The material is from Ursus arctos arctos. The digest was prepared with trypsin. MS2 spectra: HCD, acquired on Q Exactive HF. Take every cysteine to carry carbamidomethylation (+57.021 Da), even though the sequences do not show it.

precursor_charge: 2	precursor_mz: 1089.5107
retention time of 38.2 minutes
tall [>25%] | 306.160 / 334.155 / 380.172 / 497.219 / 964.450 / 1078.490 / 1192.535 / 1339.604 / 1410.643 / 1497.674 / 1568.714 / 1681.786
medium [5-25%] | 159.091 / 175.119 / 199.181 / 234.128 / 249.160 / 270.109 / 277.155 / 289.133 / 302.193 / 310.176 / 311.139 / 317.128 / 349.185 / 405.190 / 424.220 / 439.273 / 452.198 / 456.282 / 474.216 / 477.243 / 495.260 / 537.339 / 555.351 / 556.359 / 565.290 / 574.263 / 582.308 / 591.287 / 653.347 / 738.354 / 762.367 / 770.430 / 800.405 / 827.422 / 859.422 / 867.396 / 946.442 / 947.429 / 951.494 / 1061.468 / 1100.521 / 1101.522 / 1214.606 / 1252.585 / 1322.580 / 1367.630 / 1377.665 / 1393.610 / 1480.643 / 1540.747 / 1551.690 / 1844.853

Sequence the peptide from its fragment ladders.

The 2+ precursor at m/z 1089.5107 corresponds to a neutral mass of 2177.007 Da.

y series, reading in from the C-terminus, initial value water plus a proton (19.018):
y1 175.119: +156.101 = R
y3 349.185: +174.066 = a gap consistent with S + S
y4 477.243: +128.058 = Q
y5 591.287: +114.044 = N
y6 738.354: +147.067 = F
y7 867.396: +129.042 = E
y8 964.450: +97.054 = P
y9 1078.490: +114.040 = N
y10 1192.535: +114.045 = N
y11 1339.604: +147.069 = F
y12 1410.643: +71.039 = A
y13 1497.674: +87.031 = S
y14 1568.714: +71.040 = A
y15 1681.786: +113.072 = L/I
y16 1844.853: +163.067 = Y
From the end of the y ladder to the whole peptide (MH+): 333.16 = a mass that would fit F + W

In the b series, reading runs from the N-terminus and begins at a proton (1.007):
b2 334.155: +333.148 = a mass that would fit F + W
b3 497.219: +163.064 = Y
b? 1100.521: +603.302 = an open gap

That gives (333.148 Da)YLASAFNNPEFNQ(174.066 Da)R; these steps do not settle the rest. L stands for leucine or isoleucine, which have the same mass.

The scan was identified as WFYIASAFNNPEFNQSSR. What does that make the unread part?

WF weighs 333.148, for the gap of 333.148.
SS weighs 174.064, for the gap of 174.066.
Calculated mass 2176.997 Da; observed 2177.007 Da.

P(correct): 0.99
Assignments:
964.450,y8
1568.714,y14
1497.674,y13
334.155,b2
1339.604,y11
497.219,b3
1192.535,y10
306.160,a2
1410.643,y12
1681.786,y15
1078.490,y9
738.354,y6
1844.853,y16
591.287,y5
249.160,int(YI-CO)
159.091,W immonium
311.139,int(FY)
1480.643,y13-NH3
1061.468,y9-NH3
175.119,y1
1551.690,y14-NH3
349.185,y3
947.429,y8-NH3
277.155,int(YI)
477.243,y4
946.442,y8-H2O
1101.522,b9 isotope
424.220,int(FYI)
1100.521,b9
495.260,int(FYIA)
867.396,y7
574.263,y5-NH3
1393.610,y12-NH3
1322.580,y11-NH3